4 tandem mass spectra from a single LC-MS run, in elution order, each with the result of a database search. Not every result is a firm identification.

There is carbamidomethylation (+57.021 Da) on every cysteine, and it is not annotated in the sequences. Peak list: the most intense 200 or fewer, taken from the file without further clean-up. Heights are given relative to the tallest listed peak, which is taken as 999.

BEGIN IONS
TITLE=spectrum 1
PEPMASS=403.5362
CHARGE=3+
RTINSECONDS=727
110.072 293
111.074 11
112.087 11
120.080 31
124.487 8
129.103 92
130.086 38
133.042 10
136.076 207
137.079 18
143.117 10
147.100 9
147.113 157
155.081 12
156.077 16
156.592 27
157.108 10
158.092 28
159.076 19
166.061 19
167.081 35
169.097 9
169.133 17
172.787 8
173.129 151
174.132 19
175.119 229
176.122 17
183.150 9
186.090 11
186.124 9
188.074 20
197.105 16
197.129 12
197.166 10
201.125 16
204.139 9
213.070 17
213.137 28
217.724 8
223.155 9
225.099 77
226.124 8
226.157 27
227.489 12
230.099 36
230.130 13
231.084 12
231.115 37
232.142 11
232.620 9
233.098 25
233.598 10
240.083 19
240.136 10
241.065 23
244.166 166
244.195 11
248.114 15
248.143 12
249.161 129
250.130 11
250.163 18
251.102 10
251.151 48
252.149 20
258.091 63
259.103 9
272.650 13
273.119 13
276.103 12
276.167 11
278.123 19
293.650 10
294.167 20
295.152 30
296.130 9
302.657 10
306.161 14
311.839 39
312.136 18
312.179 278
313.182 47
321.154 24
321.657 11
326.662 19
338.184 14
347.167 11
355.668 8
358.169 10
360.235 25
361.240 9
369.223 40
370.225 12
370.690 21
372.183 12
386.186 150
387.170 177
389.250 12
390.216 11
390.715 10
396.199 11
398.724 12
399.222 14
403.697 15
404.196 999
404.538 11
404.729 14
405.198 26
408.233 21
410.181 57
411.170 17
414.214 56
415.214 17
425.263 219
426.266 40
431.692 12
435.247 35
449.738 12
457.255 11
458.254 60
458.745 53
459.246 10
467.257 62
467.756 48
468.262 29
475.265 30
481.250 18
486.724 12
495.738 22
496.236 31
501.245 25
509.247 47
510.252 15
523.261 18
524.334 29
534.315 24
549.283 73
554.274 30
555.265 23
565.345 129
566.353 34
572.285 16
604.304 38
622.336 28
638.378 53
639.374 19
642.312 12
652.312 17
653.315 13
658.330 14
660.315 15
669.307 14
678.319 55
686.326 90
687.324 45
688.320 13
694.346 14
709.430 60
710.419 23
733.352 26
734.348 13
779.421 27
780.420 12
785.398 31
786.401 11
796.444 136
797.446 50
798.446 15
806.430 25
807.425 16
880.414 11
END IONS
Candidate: TVQFEEN[Deamidated]GRK - 80%
Labelled peaks:
  112.087 imm(R-NH3)
  120.080 imm(F)
  129.103 y1-H2O
  130.086 y1-NH3
  147.113 y1
  173.129 a2
  174.132 a2 isotope
  201.125 b2
  293.650 y5-H2O++
  302.657 y5++
  358.169 y6-H2O++
  360.235 y3
  361.240 y3 isotope
  457.255 y4-H2O
  475.265 y4
  495.738 y8-H2O++
  496.236 y8-NH3++
  554.274 y9++
  604.304 y5
  733.352 y6
  734.348 y6 isotope
  880.414 y7

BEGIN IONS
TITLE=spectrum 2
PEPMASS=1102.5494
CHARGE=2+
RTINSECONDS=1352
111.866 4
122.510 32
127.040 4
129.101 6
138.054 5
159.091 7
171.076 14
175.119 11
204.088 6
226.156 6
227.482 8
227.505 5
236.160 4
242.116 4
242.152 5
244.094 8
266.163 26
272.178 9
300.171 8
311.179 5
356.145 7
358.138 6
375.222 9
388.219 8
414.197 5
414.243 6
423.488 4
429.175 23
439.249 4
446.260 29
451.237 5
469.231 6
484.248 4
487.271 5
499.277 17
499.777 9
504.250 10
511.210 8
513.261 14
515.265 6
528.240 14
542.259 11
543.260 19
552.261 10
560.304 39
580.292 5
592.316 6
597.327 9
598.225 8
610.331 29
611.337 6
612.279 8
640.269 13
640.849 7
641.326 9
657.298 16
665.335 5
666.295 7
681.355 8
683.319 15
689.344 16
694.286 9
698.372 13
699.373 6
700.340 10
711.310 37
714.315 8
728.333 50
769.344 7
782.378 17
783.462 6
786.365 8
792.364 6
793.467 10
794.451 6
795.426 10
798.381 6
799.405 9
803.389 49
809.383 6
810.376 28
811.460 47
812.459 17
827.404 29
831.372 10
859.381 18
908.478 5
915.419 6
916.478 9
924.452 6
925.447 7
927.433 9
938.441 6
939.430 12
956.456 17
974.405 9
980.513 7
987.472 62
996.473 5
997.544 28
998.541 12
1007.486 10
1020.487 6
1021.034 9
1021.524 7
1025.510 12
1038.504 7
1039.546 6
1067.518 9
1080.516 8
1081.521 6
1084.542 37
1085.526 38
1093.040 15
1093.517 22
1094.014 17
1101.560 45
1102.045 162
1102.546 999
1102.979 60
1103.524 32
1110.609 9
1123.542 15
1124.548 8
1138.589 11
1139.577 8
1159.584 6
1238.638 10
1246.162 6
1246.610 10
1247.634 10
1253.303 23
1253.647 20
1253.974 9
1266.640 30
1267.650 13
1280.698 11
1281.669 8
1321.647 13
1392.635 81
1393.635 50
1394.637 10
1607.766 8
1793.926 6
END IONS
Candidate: KPEELTIPGDAGGPCAPHTQK isolated at M+1 - 55%
Labelled peaks:
  129.101 y1-H2O
  226.156 b2
  484.248 b4
  580.292 b5-NH3
  592.316 y5-H2O
  597.327 b5
  610.331 y5
  611.337 y5 isotope
  681.355 b6-NH3
  698.372 b6
  699.373 b6 isotope
  783.462 a7
  811.460 b7
  812.459 b7 isotope
  938.441 y8
  956.456 b19-NH3++
  1020.487 b20-NH3++
  1093.040 precursor-H2O++
  1102.045 precursor++
  1102.546 precursor++ isotope
  1123.542 y11
  1124.548 y11 isotope
  1247.634 b13-H2O
  1392.635 y14
  1393.635 y14 isotope
  1394.637 y14 2nd isotope

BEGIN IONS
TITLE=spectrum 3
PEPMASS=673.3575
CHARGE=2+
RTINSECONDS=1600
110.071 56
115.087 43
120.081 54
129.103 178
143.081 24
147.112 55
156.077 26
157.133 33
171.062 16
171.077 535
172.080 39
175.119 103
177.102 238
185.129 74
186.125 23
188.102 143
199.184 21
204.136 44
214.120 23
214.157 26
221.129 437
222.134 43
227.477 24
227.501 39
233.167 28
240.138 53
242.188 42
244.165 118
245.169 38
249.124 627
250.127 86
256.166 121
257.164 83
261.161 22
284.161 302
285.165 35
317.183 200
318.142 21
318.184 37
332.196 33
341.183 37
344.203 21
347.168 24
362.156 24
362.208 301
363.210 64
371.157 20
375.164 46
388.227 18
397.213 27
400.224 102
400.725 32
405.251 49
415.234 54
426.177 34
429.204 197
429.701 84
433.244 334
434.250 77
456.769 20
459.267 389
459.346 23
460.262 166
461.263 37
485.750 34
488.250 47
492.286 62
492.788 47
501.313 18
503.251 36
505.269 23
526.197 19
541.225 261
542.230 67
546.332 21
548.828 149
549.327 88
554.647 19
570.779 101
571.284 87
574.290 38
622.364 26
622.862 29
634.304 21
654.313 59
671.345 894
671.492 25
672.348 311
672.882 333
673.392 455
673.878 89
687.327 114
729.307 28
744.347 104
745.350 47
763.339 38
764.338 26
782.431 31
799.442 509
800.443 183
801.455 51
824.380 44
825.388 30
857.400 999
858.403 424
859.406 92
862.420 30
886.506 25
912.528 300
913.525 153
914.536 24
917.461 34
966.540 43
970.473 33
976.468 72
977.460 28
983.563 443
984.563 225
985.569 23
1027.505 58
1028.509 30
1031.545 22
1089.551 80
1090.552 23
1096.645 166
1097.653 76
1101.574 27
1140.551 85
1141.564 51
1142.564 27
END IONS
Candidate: VRINVEESVDGK isolated at M+1 - 75%
Labelled peaks:
  129.103 y1-H2O
  147.112 y1
  186.125 y2-H2O
  204.136 y2
  400.224 y4-H2O
  505.269 y5
  634.304 y6
  763.339 y7
  764.338 y7 isotope
  862.420 y8
  976.468 y9
  1089.551 y10
  1090.552 y10 isotope

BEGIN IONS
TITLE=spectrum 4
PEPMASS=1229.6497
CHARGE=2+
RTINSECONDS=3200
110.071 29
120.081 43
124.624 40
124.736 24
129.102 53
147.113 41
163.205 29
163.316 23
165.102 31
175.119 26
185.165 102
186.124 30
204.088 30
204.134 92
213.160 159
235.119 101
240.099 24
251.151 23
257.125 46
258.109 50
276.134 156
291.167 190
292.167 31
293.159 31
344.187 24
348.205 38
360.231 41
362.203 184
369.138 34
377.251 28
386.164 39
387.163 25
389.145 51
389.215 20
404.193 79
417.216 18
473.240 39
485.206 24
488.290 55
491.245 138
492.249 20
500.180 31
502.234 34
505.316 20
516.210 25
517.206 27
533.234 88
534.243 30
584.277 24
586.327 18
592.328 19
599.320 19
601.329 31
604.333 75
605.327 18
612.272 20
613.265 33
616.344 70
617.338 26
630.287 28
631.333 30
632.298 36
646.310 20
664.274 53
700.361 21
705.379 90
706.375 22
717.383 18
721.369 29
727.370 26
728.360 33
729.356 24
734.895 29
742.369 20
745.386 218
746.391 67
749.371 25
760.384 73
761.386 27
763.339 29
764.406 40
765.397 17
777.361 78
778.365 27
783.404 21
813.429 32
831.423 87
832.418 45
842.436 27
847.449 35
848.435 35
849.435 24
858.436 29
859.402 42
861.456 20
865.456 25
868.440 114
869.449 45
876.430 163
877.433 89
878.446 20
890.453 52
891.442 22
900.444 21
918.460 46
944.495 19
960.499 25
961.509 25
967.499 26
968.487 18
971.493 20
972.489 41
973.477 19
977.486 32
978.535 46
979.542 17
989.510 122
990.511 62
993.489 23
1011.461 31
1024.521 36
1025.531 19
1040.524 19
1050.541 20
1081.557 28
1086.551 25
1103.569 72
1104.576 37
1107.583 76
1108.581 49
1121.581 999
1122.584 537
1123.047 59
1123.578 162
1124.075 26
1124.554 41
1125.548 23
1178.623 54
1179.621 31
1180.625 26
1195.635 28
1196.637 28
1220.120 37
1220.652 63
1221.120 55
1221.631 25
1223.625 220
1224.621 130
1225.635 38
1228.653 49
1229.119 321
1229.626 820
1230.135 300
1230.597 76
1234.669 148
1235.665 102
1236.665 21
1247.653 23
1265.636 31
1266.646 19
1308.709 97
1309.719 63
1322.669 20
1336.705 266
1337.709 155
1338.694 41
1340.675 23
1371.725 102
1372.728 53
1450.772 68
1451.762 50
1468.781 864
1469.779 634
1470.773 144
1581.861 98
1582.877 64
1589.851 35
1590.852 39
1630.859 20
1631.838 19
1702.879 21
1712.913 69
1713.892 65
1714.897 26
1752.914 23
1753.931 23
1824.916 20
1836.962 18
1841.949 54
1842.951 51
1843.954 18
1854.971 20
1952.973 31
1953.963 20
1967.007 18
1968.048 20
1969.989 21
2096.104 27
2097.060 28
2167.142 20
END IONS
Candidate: LVFQQEMLPHIPGVYTLEASGK isolated at M+1 - 99%
Elemental formula: C113H177N27O32S | Matched intensity: 64% | Cleavages seen: 20 of 21 | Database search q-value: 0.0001
Labelled peaks:
  110.071 imm(H)
  120.081 imm(F)
  129.102 y1-H2O
  147.113 y1
  185.165 a2
  186.124 y2-H2O
  204.134 y2
  213.160 b2
  235.119 int. PH
  240.099 int. QE-H2O
  251.151 int. HI
  257.125 int. QQ
  258.109 int. QE
  276.134 int. FQ
  291.167 y3
  348.205 int. LPH
  360.231 b3
  362.203 y4
  404.193 int. FQQ
  417.216 int. PGVY
  473.240 y5-H2O
  488.290 b4
  491.245 y5
  492.249 y5 isotope
  502.234 int. QEML
  517.206 int. QQEM
  533.234 int. FQQE
  586.327 y6-H2O
  599.320 b5-NH3
  604.333 y6
  616.344 b5
  705.379 y7
  706.375 y7 isotope
  717.383 b12++
  727.370 b6-H2O
  728.360 b6-NH3
  734.895 y14++
  745.386 b6
  746.391 b6 isotope
  848.435 y16-NH3++
  859.402 b7-NH3
  868.440 y8
  869.449 y8 isotope
  876.430 b7
  877.433 b7 isotope
  967.499 y9
  971.493 b8-H2O
  972.489 b8-NH3
  989.510 b8
  990.511 b8 isotope
  1024.521 y10
  1025.531 y10 isotope
  1040.524 y19-H2O++
  1103.569 y11-H2O
  1104.576 y11-H2O isotope
  1121.581 y11
  1122.584 y11 isotope
  1195.635 a10
  1196.637 a10 isotope
  1223.625 b10
  1224.621 b10 isotope
  1234.669 y12
  1235.665 y12 isotope
  1236.665 y12 2nd isotope
  1308.709 a11
  1309.719 a11 isotope
  1336.705 b11
  1337.709 b11 isotope
  1371.725 y13
  1372.728 y13 isotope
  1450.772 y14-H2O
  1468.781 y14
  1469.779 y14 isotope
  1470.773 y14 2nd isotope
  1581.861 y15
  1582.877 y15 isotope
  1589.851 b14
  1590.852 b14 isotope
  1712.913 y16
  1752.914 b15
  1753.931 b15 isotope
  1824.916 y17-NH3
  1841.949 y17
  1842.951 y17 isotope
  1843.954 y17 2nd isotope
  1952.973 y18-NH3
  1953.963 y18-NH3 isotope
  1969.989 y18
  2096.104 b18
  2167.142 b19

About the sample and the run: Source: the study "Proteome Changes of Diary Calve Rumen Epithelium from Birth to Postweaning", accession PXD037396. Biological source: Bos taurus. The study follows how the rumen epithelium of dairy calves changes in protein make-up from birth to after weaning. Male Holstein calves were sampled at day 0, 30, 60 and 90 of age, five per age. Their rumen epithelium was profiled by label-free shotgun proteomics. Conditions of this sample: strain: Holstein; material: rumen epithelium. Protease: trypsin. Instrument = Q Exactive HF; fragmentation = HCD.